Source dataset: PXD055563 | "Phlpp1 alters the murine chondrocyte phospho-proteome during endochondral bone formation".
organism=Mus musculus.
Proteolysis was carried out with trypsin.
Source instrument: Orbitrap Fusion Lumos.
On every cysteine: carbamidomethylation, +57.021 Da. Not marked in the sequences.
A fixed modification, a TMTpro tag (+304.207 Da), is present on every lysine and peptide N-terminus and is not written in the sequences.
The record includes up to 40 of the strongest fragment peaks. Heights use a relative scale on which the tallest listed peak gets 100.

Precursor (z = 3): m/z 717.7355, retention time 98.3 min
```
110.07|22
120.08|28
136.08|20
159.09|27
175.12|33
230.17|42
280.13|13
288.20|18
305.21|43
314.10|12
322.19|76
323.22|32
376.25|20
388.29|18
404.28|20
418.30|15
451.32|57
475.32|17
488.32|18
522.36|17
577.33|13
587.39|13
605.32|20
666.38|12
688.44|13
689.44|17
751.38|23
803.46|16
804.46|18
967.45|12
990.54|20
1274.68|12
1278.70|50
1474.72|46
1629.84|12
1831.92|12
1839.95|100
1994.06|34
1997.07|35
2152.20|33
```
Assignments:
| m/z | ion |
|---|---|
| 451.32 | y1 +K |
| 522.36 | y2 +A |
| 376.25 | b1 +A |
| 475.32 | b2 +V |
| 1629.84 | b13 |
| 120.08 | imm(F) |
| 305.21 | tag ion |
Proposed peptide: AVVQVFEGTSGIDAK and a sodium ion in place of a proton (+21.982 Da), position not fixed by the fragments
Confidence in the match: 40%
Measured neutral mass: 2150.185 Da